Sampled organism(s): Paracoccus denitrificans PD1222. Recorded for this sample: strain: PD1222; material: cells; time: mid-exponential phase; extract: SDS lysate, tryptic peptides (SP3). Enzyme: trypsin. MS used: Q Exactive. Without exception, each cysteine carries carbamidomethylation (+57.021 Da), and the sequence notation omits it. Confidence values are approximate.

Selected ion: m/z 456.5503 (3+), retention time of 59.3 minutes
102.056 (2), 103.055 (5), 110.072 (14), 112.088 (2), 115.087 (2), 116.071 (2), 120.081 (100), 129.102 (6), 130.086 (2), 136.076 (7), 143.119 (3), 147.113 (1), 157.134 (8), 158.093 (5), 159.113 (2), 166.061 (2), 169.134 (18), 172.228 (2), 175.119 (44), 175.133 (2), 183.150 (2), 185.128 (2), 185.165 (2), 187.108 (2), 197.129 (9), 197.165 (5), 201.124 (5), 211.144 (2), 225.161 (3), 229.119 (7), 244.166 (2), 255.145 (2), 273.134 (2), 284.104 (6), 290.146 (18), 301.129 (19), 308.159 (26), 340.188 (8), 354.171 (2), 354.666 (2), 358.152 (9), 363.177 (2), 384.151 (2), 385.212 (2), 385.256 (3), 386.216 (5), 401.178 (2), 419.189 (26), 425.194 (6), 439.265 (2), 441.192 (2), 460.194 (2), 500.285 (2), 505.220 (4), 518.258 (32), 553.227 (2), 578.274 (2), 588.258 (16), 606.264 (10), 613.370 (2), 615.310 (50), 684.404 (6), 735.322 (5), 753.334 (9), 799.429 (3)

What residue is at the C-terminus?
R = arginine.

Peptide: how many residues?
11 residues in total.

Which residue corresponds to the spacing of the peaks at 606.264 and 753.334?
That is a gap of 147.070, so it matches phenylalanine (F) (residue mass 147.068).

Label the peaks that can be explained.
175.119: y1, 290.146: y2, 419.189: y3, 518.258: y4, 615.310: y5, 308.159: y5 2+, 301.129: b2, 358.152: b3, 505.220: b4, 606.264: b5, 753.334: b6, 158.093: y1-NH3, 401.178: y3-H2O, 588.258: b5-H2O, 735.322: b6-H2O, 273.134: a2, 578.274: a5, 169.134: int PV-CO, 197.129: int PV, 102.056: imm E, 110.072: imm H, 112.088: imm R-NH3, 120.081: imm F, 136.076: imm Y

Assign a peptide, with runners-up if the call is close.
YHGFTFPVEDR (prob. 99%)
Likely interfering peptide: LDALDLPR, charge 2, m/z 456.76; its peaks: 229.119: b2, 385.256: y3, 500.285: y4, 613.370: y5, 684.404: y6, 799.429: y7